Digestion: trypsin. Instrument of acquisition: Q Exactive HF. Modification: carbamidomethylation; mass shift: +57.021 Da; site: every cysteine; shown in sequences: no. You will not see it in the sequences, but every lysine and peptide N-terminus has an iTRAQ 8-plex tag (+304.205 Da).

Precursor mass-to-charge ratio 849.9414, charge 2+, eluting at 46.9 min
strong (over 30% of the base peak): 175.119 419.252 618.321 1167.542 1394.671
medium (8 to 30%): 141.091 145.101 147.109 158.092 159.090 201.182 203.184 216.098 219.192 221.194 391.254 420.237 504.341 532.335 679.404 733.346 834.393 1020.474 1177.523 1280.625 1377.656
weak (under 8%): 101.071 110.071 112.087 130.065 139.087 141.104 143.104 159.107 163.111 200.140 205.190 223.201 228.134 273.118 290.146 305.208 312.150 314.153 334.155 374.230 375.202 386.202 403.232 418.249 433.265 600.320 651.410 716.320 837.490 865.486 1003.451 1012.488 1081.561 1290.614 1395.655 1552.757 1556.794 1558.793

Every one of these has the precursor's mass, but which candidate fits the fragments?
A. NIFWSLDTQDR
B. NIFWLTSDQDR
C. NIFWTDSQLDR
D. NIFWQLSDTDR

C
b and y ion matches: 10 for A, 10 for B, 14 for C and 10 for D.

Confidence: confident
Peaks accounted for: b1 419.252, y1 175.119, y5 618.321, y9 1167.542, b2 532.335, y8 1020.474, a2 504.341, b3 679.404, y7 834.393, y10 1280.625, immonium W 159.090, int. SQ 216.098, y1-NH3 158.092, y6 733.346, y2-NH3 273.118, immonium R-NH3 112.087, y3-NH3 386.202, a3 651.410, immonium Q 101.071, int. FW 334.155, b6 1081.561, b4 865.486, y2 290.146, y3 403.232, a4 837.490, y6-NH3 716.320, y8-NH3 1003.451